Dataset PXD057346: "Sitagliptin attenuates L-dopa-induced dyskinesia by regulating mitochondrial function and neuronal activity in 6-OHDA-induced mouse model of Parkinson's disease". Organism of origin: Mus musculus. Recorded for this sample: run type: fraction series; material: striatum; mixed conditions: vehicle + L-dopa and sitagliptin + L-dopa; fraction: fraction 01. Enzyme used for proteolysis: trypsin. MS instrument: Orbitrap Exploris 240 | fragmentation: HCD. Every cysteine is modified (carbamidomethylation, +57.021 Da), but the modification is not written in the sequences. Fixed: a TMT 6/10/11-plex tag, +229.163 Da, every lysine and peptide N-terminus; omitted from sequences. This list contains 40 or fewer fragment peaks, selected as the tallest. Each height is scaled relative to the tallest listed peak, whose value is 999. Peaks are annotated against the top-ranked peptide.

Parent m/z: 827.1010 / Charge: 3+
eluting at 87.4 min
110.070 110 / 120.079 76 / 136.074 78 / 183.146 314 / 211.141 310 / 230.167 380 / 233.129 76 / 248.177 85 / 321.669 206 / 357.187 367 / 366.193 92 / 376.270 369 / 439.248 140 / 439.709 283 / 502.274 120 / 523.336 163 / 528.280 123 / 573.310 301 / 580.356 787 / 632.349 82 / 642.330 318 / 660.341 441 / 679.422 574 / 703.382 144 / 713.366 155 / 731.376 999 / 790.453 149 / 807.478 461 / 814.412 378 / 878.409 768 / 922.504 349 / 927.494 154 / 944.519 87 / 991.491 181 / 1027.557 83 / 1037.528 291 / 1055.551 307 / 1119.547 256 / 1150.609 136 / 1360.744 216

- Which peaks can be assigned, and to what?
  y1 376.270; y2 523.336; y3 580.356; y4 679.422; y5 807.478; y6 922.504; y7 1037.528; y8 1150.609; y9 2+ 632.349; y10 1360.744; b4 502.274; b5 573.310; b6 660.341; b7 731.376; b8 878.409; b9 991.491; b10 1119.547; y5-NH3 790.453; b6-H2O 642.330; b7-H2O 713.366; b8-CH4SO 814.412; b9-CH4SO 927.494; b10-CH4SO 1055.551; a7 703.382; int PL-CO 183.146; int PL 211.141; int PLLD 439.248; Imm-F 120.079; tag ion 230.167

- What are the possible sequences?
  1. AGGSASAM(ox)LQPLLDN(deam)QVGFK, probability 98%

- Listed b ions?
  b4, b5, b6, b7, b8, b9 and b10.

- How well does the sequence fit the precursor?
  The calculated m/z equals 827.1137; accordingly, the error equals -15.4 ppm.

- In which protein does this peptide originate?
  Proteasome subunit beta type-1 (Psmb1, O09061), residues 164 to 183.

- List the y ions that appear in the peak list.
  y1, y2, y3, y4, y5, y6, y7, y8, y9 and y10.